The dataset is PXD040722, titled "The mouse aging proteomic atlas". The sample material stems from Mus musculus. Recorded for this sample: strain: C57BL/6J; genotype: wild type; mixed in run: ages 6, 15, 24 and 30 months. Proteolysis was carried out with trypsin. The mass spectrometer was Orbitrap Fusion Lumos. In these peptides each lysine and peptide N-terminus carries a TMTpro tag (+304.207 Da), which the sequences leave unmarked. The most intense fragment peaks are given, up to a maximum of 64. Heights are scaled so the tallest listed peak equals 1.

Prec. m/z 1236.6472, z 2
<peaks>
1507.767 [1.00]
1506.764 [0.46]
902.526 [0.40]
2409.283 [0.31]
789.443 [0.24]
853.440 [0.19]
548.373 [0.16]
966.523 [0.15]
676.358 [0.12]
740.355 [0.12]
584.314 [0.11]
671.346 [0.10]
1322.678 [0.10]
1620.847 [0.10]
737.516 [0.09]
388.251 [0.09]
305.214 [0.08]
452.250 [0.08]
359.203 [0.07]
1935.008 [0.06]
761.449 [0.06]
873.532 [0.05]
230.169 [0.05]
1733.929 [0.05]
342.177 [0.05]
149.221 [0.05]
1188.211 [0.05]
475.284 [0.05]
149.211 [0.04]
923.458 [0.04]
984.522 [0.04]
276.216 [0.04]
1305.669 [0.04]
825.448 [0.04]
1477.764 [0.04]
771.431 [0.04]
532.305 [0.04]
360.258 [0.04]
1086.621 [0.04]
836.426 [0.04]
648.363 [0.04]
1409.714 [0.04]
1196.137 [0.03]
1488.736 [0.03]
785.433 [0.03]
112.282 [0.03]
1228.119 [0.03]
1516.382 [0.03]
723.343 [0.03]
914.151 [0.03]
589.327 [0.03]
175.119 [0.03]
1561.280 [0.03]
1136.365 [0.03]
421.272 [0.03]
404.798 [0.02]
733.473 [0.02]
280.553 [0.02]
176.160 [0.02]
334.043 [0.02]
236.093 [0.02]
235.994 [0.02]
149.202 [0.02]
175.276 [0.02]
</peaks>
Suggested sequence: M[Oxidation]SGGSLIPSPNQQALSPQPSR (0.99)
Modified residues: oxidation on M1; Matched intensity: 45%; Bond coverage: 10 of 20; Protein match: Mitochondrial antiviral-signaling protein (Mavs, Q8VCF0); Observed mass: 2471.280 Da
Labelled peaks: y1 = 175.119; y3 = 359.203; y5 = 584.314; y6 = 671.346; y12 = 1322.678; y13 = 1409.714; y14 = 1506.764; b1 = 452.250; b5 = 740.355; b6 = 853.440; b7 = 966.523; y3-17 = 342.177; b2-64 = 475.284; b3-64 = 532.305; b4-64 = 589.327; b5-64 = 676.358; b6-64 = 789.443; b7-64 = 902.526; a6 = 825.448; whole tag = 305.214